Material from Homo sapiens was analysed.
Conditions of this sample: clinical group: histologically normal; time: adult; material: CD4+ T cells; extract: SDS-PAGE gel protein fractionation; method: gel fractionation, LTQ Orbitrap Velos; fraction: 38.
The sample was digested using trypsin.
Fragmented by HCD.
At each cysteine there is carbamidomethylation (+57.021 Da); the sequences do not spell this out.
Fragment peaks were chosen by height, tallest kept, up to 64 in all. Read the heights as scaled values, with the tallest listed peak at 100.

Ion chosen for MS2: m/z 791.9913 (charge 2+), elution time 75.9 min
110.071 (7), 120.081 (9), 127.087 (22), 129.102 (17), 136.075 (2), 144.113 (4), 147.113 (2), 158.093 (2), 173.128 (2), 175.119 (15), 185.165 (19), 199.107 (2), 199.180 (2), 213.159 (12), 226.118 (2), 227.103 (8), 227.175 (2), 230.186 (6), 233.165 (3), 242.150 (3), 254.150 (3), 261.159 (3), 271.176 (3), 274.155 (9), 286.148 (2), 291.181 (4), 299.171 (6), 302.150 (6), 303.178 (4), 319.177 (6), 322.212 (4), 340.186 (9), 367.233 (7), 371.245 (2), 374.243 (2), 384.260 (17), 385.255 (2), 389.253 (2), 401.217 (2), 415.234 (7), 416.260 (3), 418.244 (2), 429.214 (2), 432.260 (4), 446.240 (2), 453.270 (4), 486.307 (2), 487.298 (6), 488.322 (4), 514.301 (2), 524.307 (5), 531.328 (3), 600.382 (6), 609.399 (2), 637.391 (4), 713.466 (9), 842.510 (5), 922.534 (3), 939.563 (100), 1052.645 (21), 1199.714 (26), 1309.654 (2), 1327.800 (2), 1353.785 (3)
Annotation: F immonium (120.081), a1 (129.102), y1-NH3 (158.093), y1 (175.119), internal PE-CO (199.107), internal IL-CO (199.180), internal PE (227.103), internal IL (227.175), internal FL-CO (233.165), internal LQ (242.150), internal FL (261.159), y2-NH3 (286.148), y2 (303.178), internal LPE (340.186), b3-NH3 (367.233), b3 (384.260), internal KFL (389.253), y3 (416.260), internal LPEI (453.270), internal KFLP (486.307), y4 (487.298), internal VKFL (488.322), b4-NH3 (514.301), internal PEILA (524.307), b4 (531.328), y5 (600.382), internal PEILAL (637.391), y6 (713.466), y7 (842.510), y8-NH3 (922.534), y8 (939.563), y9 (1052.645), y10 (1199.714), y11 (1327.800)
Proposed sequence: (carb)-LVKFLPEILALQR
Posterior probability: 95%
Monoisotopic mass: 1581.9606 Da
Precursor mass error: +4.7 ppm
Intensity explained: 67%
Backbone bonds with an ion: 11 of 12
Protein: E3 ubiquitin-protein ligase RNF213 (RNF213, Q63HN8)
Species: Homo sapiens
Measured neutral mass: 1581.968 Da
Residues whose order the peaks leave open: L1-V2